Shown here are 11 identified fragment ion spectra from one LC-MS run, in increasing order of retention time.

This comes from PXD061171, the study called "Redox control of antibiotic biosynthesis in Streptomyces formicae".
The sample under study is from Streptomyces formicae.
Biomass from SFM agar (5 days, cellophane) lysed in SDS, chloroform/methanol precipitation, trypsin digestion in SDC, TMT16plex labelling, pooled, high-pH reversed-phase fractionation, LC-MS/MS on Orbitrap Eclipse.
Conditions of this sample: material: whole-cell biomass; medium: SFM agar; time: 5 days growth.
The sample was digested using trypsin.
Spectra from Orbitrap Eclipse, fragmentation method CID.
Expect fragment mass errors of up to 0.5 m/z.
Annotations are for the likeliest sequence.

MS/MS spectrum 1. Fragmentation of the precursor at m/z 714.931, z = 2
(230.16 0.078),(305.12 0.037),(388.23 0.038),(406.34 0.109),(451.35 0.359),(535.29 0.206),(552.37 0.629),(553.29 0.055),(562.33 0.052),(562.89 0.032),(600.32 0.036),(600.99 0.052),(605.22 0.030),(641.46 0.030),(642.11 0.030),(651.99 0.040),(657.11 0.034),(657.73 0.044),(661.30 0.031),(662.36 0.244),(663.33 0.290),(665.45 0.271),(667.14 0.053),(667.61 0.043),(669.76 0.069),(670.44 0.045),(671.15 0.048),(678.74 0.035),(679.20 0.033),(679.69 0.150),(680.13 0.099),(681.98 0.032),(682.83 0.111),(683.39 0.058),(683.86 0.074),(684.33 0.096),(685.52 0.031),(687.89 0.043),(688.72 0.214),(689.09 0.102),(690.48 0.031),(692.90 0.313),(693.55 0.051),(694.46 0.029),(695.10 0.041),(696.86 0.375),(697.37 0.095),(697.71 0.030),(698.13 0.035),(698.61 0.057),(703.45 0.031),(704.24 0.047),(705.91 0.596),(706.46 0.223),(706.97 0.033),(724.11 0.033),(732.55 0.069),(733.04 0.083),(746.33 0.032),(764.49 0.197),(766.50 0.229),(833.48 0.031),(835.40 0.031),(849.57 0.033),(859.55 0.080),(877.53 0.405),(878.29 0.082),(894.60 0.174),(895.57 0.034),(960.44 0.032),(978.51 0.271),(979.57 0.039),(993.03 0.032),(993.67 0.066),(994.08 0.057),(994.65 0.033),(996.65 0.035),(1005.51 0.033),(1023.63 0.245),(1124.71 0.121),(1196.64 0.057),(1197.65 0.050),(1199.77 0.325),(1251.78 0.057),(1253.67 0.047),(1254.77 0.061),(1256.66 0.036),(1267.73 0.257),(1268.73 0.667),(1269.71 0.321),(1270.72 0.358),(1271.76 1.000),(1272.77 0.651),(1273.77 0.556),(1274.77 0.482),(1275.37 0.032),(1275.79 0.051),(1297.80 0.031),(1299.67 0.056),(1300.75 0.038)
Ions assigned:
  406.34 b(1)
  451.35 y(1)
  535.29 b(2)
  552.37 y(2)
  553.29 y(2) 13C
  663.33 b(3)
  665.45 y(3)
  705.91 parent-18^2
  746.33 b(4)-18
  764.49 b(4)
  766.50 y(4)
  859.55 b(5)-18
  877.53 b(5)
  894.60 y(5)
  895.57 y(5) 13C
  960.44 b(6)-18
  978.51 b(6)
  979.57 b(6) 13C
  1005.51 y(6)-18
  1023.63 y(6)
Hits:
1. [TMTpro]-TEQTITK[TMTpro] (prob. 99%)

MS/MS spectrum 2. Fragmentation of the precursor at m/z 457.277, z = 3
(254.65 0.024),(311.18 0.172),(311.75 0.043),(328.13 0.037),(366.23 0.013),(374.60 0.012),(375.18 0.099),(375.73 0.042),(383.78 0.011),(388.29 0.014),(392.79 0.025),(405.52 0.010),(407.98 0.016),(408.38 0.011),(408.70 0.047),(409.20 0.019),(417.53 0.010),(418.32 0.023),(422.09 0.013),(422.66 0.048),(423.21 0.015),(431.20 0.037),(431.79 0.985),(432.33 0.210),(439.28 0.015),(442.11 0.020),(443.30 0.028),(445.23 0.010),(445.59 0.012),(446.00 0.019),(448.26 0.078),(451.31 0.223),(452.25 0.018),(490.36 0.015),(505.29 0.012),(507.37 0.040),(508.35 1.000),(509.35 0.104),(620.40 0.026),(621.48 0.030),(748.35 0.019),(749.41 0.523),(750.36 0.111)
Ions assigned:
  254.65 y(2)^2
  311.18 y(3)^2 or b(3)^2
  375.18 b(4)^2
  418.32 b(1)
  431.79 b(5)^2
  451.31 y(1)
  452.25 y(1) 13C
  508.35 y(2)
  509.35 y(2) 13C
  620.40 b(3)
  621.48 y(3)
  749.41 b(4)
  750.36 b(4) 13C
Hits:
1. [TMTpro]-LSDELGK[TMTpro] (prob. 99%)

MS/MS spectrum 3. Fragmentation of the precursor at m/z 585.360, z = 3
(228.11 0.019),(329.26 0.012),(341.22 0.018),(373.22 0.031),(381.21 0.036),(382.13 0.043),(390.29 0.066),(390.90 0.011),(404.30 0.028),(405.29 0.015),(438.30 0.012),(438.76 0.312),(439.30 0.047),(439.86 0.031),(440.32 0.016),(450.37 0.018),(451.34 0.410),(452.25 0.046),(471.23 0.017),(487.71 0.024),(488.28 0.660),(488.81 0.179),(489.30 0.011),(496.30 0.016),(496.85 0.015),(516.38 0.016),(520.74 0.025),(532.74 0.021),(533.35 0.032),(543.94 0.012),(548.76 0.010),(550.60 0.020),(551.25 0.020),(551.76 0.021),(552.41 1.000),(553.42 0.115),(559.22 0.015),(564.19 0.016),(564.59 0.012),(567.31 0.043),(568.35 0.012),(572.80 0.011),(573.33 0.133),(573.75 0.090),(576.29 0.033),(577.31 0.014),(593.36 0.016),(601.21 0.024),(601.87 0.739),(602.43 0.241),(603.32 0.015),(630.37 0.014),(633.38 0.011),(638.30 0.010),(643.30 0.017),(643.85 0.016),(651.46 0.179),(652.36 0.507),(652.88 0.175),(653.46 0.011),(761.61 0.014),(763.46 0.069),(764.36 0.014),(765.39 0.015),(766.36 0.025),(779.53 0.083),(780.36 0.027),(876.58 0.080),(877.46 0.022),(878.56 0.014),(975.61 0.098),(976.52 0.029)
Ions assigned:
  373.22 b(5)-18^2
  390.29 y(4)^2
  438.76 b(6)^2
  451.34 y(1)
  452.25 y(1) 13C
  488.28 b(7)^2
  552.41 y(2)
  553.42 y(2) 13C
  601.87 b(9)^2
  651.46 y(3)
  652.36 b(10)^2
  763.46 b(5)
  764.36 b(5) 13C
  779.53 y(4)
  780.36 y(4) 13C
  876.58 b(6)
  877.46 b(6) 13C
  975.61 b(7)
  976.52 b(7) 13C
Hits:
1. [TMTpro]-SGQSVLVQVTK[TMTpro] (prob. 99%)

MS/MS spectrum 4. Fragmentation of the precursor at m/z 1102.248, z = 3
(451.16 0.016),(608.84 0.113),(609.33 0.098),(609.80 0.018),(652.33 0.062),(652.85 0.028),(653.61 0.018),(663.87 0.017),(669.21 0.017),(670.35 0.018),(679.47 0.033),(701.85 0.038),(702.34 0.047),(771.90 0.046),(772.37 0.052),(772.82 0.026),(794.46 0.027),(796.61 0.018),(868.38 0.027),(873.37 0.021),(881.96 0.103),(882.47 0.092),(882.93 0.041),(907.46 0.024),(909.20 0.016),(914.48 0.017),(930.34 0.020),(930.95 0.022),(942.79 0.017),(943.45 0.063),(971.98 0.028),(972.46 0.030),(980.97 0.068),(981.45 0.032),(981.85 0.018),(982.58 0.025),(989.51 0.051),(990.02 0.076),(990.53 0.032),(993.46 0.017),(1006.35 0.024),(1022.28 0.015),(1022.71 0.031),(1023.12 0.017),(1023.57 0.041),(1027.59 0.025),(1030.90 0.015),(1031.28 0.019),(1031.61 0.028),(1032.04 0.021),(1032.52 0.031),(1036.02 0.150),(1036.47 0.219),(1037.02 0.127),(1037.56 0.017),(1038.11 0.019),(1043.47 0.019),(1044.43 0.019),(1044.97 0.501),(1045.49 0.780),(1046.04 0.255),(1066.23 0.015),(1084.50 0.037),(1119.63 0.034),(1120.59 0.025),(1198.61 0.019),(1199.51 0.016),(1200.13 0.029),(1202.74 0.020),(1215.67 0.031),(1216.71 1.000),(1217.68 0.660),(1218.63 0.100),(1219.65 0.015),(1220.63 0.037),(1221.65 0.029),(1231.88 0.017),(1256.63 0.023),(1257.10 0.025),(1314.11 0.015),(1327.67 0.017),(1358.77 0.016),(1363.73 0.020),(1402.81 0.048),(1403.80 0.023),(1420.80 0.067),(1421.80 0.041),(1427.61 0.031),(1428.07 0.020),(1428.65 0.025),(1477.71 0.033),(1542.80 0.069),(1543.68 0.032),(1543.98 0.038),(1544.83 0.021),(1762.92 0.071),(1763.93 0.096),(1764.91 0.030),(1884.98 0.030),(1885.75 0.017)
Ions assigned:
  608.84 y(8)^2
  679.47 y(3)
  771.90 y(11)^2
  794.46 y(4)
  881.96 b(15)^2
  907.46 y(5)
  980.97 b(17)^2
  989.51 b(6)-17
  1006.35 b(6)
  1022.71 y(6)
  1036.02 b(18)-18^2
  1045.49 b(18)^2
  1119.63 y(7)
  1120.59 y(7) 13C
  1216.71 y(8)
  1217.68 y(8) 13C
  1220.63 b(8)
  1221.65 b(8) 13C
  1402.81 b(10)-18
  1420.80 b(10)
  1421.80 b(10) 13C
  1477.71 b(11)
  1542.80 y(11)
  1543.68 y(11) 13C
  1762.92 b(15)
  1763.93 b(15) 13C
  1884.98 y(16)
Hits:
1. [TMTpro]-THTAQYTLTVGGGGNPTQPPDIDVEK[TMTpro] (prob. 99%)

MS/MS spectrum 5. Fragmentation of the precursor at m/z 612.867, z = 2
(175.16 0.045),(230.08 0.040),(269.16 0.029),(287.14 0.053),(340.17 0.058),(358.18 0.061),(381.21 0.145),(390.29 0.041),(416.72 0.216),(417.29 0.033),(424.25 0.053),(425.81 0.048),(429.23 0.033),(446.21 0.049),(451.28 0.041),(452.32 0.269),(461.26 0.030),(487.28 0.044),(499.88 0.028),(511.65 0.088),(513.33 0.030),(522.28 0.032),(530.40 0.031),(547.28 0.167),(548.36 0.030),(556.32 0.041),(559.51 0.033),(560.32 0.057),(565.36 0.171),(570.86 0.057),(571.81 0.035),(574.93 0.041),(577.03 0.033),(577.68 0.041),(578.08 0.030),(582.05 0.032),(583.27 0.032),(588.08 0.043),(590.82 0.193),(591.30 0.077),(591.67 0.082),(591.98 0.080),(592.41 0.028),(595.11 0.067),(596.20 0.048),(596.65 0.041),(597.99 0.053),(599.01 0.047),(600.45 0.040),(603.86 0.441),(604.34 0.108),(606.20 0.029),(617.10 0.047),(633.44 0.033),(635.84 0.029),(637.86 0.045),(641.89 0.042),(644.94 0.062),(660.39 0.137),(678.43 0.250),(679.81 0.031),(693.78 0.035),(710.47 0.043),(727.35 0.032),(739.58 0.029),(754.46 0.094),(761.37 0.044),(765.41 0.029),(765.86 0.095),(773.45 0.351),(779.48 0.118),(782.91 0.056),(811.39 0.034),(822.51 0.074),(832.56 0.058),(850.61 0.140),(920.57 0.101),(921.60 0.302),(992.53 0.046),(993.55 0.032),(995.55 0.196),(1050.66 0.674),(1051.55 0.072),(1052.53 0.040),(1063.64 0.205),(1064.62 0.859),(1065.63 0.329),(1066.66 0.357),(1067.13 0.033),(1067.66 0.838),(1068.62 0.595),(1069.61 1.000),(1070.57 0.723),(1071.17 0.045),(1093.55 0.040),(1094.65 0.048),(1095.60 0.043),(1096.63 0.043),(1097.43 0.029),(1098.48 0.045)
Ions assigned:
  175.16 y(1)
  287.14 y(2)-17
  358.18 y(3)-17
  424.25 a(1)
  429.23 y(4)-17
  446.21 y(4)
  452.32 b(1)
  547.28 y(5)
  565.36 b(2)
  603.86 parent-18^2
  660.39 y(6)
  678.43 b(3)
  773.45 y(7)
  779.48 b(4)
  832.56 b(5)-18
  850.61 b(5)
  921.60 b(6)
  1050.66 b(7)
  1051.55 b(7) 13C
Hits:
1. [TMTpro]-FLITAAER (prob. 99%)

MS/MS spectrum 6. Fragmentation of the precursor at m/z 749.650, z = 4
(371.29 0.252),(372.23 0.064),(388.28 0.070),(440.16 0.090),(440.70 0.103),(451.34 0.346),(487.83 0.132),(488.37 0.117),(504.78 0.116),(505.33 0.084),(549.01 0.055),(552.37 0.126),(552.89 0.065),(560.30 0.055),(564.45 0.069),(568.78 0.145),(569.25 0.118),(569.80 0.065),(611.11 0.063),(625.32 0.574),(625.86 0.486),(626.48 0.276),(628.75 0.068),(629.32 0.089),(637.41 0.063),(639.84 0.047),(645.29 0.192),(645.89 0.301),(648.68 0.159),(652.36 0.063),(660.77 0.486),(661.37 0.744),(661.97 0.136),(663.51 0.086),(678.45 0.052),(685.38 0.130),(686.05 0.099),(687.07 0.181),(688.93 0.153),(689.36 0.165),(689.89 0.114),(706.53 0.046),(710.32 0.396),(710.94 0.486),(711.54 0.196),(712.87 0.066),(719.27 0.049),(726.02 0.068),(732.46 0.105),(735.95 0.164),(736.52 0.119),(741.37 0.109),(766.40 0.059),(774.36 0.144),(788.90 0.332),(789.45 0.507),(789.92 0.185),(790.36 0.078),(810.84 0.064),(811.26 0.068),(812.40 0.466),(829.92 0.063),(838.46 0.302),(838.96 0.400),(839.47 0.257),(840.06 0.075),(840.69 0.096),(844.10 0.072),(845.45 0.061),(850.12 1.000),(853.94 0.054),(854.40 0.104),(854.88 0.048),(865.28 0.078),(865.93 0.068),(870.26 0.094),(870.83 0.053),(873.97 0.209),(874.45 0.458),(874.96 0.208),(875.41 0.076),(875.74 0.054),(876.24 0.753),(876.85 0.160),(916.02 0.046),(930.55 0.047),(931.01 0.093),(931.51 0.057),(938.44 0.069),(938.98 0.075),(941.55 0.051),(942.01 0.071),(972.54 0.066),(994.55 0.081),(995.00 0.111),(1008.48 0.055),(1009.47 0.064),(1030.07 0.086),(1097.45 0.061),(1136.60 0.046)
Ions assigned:
  371.29 y(3)
  372.23 y(3) 13C
  487.83 y(6)^2
  552.37 y(7)^2
  652.36 b(3)
  688.93 y(9)^2
  710.32 b(10)^2
  766.40 b(4)
  788.90 y(11)^2
  838.96 y(12)^2
  854.40 b(13)^2
  874.45 y(13)^2
  931.01 y(14)^2
  995.00 y(15)^2
  1008.48 b(6)
  1136.60 b(7)
Hits:
1. [TMTpro]-M[Oxidation]EANLEQLAVAESWENGK[TMTpro]PVR (prob. 90%)

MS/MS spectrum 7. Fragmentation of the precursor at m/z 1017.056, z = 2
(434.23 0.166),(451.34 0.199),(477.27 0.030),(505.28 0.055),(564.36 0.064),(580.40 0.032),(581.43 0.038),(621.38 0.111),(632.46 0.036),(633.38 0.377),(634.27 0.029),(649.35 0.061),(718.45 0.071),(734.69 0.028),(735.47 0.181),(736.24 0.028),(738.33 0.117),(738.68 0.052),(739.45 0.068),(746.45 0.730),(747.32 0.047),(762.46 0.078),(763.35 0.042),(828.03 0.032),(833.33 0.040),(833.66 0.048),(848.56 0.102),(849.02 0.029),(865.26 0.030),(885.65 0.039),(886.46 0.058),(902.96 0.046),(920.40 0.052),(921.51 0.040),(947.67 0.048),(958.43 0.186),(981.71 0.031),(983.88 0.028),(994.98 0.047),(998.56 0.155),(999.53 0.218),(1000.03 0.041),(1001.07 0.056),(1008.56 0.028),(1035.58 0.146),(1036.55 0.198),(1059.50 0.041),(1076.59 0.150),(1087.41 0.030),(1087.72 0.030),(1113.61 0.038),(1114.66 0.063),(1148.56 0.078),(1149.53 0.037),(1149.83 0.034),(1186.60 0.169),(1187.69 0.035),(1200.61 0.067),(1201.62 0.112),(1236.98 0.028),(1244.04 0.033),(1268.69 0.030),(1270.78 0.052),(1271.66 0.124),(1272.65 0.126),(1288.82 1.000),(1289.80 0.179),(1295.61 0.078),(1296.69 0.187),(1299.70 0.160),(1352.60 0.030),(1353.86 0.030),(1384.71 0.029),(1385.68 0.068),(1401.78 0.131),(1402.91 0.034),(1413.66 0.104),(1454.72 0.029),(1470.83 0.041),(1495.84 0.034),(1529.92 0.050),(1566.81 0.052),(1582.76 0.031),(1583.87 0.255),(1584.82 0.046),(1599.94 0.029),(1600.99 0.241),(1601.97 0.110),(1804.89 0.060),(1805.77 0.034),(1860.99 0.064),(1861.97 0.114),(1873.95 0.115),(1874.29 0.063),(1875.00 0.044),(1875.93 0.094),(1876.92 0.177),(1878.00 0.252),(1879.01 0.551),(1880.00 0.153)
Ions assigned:
  434.23 b(1)
  451.34 y(1)
  580.40 y(2)
  621.38 a(3)
  649.35 b(3)
  738.33 y(4)
  762.46 b(4)
  763.35 b(4) 13C
  833.33 b(5)
  920.40 b(6)
  998.56 y(6)
  1035.58 b(7)
  1113.61 y(7)
  1148.56 b(8)
  1149.53 b(8) 13C
  1200.61 y(8)
  1271.66 y(9)
  1295.61 b(9)
  1352.60 b(10)
  1384.71 y(10)
  1495.84 y(11)-17
  1582.76 b(12)
  1599.94 y(12)
Hits:
1. [TMTpro]-ESQLASDLFGTEK[TMTpro] (prob. 90%)

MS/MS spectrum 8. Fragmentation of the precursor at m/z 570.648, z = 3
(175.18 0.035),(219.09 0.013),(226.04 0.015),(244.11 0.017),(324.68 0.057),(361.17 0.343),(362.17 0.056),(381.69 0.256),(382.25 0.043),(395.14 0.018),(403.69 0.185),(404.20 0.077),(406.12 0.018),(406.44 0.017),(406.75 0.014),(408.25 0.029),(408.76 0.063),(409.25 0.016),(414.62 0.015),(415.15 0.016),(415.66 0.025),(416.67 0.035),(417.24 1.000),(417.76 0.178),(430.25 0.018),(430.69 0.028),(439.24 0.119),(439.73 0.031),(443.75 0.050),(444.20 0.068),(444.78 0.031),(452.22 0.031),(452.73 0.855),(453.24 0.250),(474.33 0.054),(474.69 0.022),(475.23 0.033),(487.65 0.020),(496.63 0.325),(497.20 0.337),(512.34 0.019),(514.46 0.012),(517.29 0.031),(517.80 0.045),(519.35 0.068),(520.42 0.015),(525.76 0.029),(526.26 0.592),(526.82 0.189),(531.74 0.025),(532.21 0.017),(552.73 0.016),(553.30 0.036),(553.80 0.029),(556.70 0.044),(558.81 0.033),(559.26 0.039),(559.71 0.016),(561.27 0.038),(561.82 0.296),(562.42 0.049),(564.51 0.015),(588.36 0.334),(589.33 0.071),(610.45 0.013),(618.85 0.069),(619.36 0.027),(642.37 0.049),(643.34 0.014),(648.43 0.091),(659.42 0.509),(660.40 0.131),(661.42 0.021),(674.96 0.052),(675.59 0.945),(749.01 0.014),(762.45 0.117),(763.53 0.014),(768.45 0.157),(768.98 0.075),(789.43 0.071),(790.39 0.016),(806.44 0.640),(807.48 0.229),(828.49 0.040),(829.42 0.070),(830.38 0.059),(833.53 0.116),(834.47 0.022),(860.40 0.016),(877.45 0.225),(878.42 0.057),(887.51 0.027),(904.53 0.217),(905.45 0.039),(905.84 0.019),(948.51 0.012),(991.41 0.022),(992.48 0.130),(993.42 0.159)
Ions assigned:
  175.18 y(1)
  361.17 y(2)
  362.17 y(2) 13C
  381.69 b(4)^2
  403.69 y(6)^2
  417.24 b(5)^2
  439.24 y(7)^2
  452.73 b(6)^2
  474.33 y(3)
  519.35 b(2)
  520.42 b(2) 13C
  526.26 b(7)^2
  561.82 b(8)^2
  588.36 y(4)
  589.33 y(4) 13C
  618.85 b(9)^2
  642.37 y(5)-17
  643.34 y(5)-17 13C
  648.43 b(3)
  659.42 y(5)
  660.40 y(5) 13C
  675.59 b(10)^2
  762.45 b(4)
  763.53 b(4) 13C
  768.45 b(11)^2
  806.44 y(6)
  807.48 y(6) 13C
  833.53 b(5)
  834.47 b(5) 13C
  877.45 y(7)
  878.42 y(7) 13C
  887.51 b(6)-17
  904.53 b(6)
  905.45 b(6) 13C
  948.51 y(8)
Hits:
1. [TMTpro]-TIENAAFANLWR (prob. 99%)

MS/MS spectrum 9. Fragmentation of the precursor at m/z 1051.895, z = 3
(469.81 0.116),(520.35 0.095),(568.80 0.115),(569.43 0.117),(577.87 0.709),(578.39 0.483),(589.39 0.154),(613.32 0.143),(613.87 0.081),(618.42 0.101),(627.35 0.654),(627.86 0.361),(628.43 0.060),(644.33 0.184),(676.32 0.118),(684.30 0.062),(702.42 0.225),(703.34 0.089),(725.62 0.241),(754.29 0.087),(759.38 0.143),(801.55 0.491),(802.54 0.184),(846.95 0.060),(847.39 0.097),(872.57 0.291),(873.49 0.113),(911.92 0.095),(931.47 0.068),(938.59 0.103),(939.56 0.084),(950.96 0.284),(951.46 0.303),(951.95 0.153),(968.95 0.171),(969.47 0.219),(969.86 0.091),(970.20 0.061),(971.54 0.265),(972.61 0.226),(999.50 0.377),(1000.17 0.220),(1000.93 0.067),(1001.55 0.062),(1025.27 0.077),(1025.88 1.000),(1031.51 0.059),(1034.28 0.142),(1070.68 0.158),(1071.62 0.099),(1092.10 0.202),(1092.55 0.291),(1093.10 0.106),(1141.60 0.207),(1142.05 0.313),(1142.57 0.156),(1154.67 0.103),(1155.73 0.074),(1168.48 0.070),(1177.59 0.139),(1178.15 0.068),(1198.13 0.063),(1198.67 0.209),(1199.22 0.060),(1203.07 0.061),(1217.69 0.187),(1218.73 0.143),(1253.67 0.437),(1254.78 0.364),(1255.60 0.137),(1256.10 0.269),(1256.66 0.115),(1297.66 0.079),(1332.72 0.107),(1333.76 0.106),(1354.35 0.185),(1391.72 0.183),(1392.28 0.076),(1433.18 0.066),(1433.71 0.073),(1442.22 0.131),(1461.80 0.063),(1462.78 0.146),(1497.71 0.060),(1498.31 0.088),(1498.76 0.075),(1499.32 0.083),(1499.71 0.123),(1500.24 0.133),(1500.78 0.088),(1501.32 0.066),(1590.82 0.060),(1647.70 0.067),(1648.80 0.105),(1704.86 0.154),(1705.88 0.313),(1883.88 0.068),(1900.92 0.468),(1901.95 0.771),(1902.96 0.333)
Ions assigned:
  469.81 b(6)^2
  520.35 b(7)^2
  577.87 b(8)^2
  589.39 b(3)
  627.86 b(9)^2
  644.33 y(6)
  702.42 b(4)
  703.34 b(4) 13C
  725.62 b(11)^2
  759.38 y(7)
  801.55 b(5)
  802.54 b(5) 13C
  847.39 b(14)^2
  872.57 y(8)
  873.49 y(8) 13C
  911.92 b(15)^2
  938.59 b(6)
  951.46 y(18)^2
  969.47 b(16)^2
  971.54 y(9)
  1070.68 y(10)
  1071.62 y(10) 13C
  1092.55 b(18)^2
  1142.05 b(19)^2
  1154.67 b(8)
  1155.73 b(8) 13C
  1177.59 y(22)^2
  1198.13 b(20)^2
  1217.69 y(11)
  1218.73 y(11) 13C
  1253.67 b(9)
  1254.78 b(9) 13C
  1256.10 b(21)^2
  1332.72 y(12)
  1391.72 b(24)^2
  1442.22 b(25)^2
  1461.80 y(13)
  1590.82 y(14)
  1647.70 y(15)
  1704.86 y(16)
  1883.88 y(18)-17
  1900.92 y(18)
Hits:
1. [TMTpro]-LGNIVHTDVPVGGEEDFVVLDTIGTPR (prob. 99%)

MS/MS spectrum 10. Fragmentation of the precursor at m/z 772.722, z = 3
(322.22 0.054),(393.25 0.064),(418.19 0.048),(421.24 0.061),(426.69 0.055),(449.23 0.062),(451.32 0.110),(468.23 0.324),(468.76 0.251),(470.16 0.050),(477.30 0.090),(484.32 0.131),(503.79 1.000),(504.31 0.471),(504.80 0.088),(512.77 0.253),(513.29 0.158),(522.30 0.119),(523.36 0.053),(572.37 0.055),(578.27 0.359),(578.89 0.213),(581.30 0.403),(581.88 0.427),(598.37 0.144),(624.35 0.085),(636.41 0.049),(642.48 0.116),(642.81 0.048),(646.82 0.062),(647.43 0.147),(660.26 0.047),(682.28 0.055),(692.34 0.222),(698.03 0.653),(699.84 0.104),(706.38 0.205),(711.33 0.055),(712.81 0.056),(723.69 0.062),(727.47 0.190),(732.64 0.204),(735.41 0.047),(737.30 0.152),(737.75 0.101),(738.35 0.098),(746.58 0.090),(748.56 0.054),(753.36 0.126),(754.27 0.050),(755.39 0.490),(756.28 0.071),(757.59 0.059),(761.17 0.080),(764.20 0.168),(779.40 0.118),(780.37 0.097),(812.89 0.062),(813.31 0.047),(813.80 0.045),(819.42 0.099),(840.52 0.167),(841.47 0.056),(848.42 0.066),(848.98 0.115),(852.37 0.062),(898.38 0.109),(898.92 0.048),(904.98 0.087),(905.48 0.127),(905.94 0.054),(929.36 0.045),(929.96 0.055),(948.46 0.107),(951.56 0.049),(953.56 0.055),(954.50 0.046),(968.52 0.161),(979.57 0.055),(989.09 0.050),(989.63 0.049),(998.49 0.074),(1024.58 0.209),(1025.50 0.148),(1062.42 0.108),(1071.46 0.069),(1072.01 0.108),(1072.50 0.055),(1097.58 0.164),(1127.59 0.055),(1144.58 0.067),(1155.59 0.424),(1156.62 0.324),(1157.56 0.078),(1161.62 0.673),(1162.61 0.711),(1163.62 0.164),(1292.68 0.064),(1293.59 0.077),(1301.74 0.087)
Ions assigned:
  322.22 y(2)
  393.25 y(3)
  449.23 a(2)
  477.30 b(2)
  522.30 y(4)
  523.36 y(4) 13C
  578.27 b(8)^2
  581.30 y(11)^2
  624.35 b(3)
  646.82 y(12)^2
  682.28 y(13)^2
  692.34 y(6)
  735.41 b(4)-18
  753.36 b(4)
  754.27 b(4) 13C
  779.40 y(7)
  812.89 b(13)^2
  852.37 b(5)
  898.38 b(15)^2
  953.56 b(6)
  1024.58 b(7)
  1025.50 b(7) 13C
  1072.01 b(18)^2
  1155.59 b(8)
  1156.62 b(8) 13C
  1161.62 y(11)
  1292.68 y(12)
Hits:
1. [TMTpro]-DGFEVTAMPDGLSGLEAFR (prob. 99%)

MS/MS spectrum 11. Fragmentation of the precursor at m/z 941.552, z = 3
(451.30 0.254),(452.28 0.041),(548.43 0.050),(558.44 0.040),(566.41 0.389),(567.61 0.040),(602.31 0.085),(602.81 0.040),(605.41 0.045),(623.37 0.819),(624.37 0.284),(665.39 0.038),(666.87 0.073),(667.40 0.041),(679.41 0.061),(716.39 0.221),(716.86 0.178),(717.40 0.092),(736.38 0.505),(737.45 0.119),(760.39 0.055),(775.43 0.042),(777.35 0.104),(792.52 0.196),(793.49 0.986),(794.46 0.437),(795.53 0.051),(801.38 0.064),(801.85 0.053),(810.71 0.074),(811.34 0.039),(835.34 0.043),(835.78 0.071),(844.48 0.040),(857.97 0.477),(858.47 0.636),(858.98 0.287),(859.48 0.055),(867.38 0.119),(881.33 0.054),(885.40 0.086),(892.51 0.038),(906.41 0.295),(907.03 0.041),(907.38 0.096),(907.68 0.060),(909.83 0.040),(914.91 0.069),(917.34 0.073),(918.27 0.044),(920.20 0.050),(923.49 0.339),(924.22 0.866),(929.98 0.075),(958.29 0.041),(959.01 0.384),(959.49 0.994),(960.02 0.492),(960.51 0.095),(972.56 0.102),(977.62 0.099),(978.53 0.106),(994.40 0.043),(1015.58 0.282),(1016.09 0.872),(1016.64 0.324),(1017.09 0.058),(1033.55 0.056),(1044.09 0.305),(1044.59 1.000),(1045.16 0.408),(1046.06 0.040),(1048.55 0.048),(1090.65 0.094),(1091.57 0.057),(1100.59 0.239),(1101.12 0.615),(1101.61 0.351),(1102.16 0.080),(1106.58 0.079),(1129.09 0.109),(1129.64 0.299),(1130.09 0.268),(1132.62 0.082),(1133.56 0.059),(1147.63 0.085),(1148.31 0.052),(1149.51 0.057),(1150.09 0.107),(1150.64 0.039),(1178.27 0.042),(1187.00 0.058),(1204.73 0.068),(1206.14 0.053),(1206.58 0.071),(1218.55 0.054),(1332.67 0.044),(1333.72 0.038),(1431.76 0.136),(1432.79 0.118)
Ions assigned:
  451.30 y(1)
  452.28 y(1) 13C
  548.43 y(2)-18
  566.41 y(2)
  605.41 y(3)-18
  623.37 y(3)
  624.37 y(3) 13C
  716.39 b(12)^2
  736.38 y(4)
  737.45 y(4) 13C
  775.43 y(5)-18
  793.49 y(5)
  794.46 y(5) 13C
  857.97 b(15)-18^2
  867.38 b(15)^2
  906.41 y(6)
  923.49 b(16)^2
  959.49 b(17)^2
  977.62 y(7)
  1015.58 b(18)^2 or b(8)-18
  1033.55 b(8)
  1044.59 b(19)^2
  1090.65 y(8)
  1091.57 y(8) 13C
  1101.12 b(20)^2
  1129.64 b(21)^2
  1132.62 b(9)
  1133.56 b(9) 13C
  1332.67 b(11)
  1333.72 b(11) 13C
  1431.76 b(12)
  1432.79 b(12) 13C
Hits:
1. [TMTpro]-VVVTDGASVAEVSTLLALGLGDK[TMTpro] (prob. 99%)